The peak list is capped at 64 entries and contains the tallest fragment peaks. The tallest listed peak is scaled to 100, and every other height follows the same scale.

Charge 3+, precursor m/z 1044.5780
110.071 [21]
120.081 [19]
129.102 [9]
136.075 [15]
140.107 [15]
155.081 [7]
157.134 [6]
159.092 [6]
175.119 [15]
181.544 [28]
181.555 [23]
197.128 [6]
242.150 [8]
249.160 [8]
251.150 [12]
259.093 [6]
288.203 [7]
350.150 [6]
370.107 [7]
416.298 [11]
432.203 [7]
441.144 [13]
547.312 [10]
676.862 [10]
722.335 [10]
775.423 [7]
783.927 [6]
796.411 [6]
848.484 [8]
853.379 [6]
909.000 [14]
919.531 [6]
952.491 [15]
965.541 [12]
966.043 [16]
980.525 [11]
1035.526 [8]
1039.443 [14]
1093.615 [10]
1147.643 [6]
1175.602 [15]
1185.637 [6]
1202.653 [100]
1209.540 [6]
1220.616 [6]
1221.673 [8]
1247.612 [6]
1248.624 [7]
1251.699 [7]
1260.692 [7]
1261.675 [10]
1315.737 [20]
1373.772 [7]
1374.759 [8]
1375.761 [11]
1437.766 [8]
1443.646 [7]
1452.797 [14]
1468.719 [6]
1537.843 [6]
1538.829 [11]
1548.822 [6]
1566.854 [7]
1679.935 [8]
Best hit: RWLPAGDALLQMITIHLPSPVTAQK[Propionyl]YR [weak, 40%]
Annotated peaks:
110.071 [21] "immonium H"
120.081 [19] "?"
129.102 [9] "?"
136.075 [15] "immonium Y"
140.107 [15] "?"
155.081 [7] "?"
157.134 [6] "?"
159.092 [6] "immonium W"
175.119 [15] "y1"
181.544 [28] "?"
181.555 [23] "?"
197.128 [6] "int. PV"
242.150 [8] "int. LQ"
249.160 [8] "?"
251.150 [12] "int. IH"
259.093 [6] "?"
288.203 [7] "?"
350.150 [6] "?"
370.107 [7] "?"
416.298 [11] "?"
432.203 [7] "?"
441.144 [13] "?"
547.312 [10] "b10(2+)"
676.862 [10] "b12(2+)"
722.335 [10] "?"
775.423 [7] "?"
783.927 [6] "b14(2+)"
796.411 [6] "b7"
848.484 [8] "?"
853.379 [6] "?"
909.000 [14] "b16(2+)"
919.531 [6] "?"
952.491 [15] "?"
965.541 [12] "b17(2+)"
966.043 [16] "b17(2+) M+1"
980.525 [11] "b9"
1035.526 [8] "?"
1039.443 [14] "?"
1093.615 [10] "b10"
1147.643 [6] "?"
1175.602 [15] "?"
1185.637 [6] "y10-NH3"
1202.653 [100] "y10"
1209.540 [6] "?"
1220.616 [6] "?"
1221.673 [8] "b11"
1247.612 [6] "?"
1248.624 [7] "?"
1251.699 [7] "?"
1260.692 [7] "?"
1261.675 [10] "?"
1315.737 [20] "y11"
1373.772 [7] "?"
1374.759 [8] "?"
1375.761 [11] "?"
1437.766 [8] "?"
1443.646 [7] "?"
1452.797 [14] "y12"
1468.719 [6] "?"
1537.843 [6] "?"
1538.829 [11] "?"
1548.822 [6] "?"
1566.854 [7] "b14"
1679.935 [8] "b15"

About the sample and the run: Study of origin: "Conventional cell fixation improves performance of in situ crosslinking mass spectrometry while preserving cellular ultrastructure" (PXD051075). Species listed for the study: Escherichia coli and Homo sapiens. Recorded for this sample: strain: A549; material: cells; treatment: no fixation; dose: 1 mM labeling reagent; time: 30 min labeling; medium: Ham's F-12K with 10% FBS. Digestion enzyme: trypsin. MS/MS on Orbitrap Eclipse, fragmentation by HCD.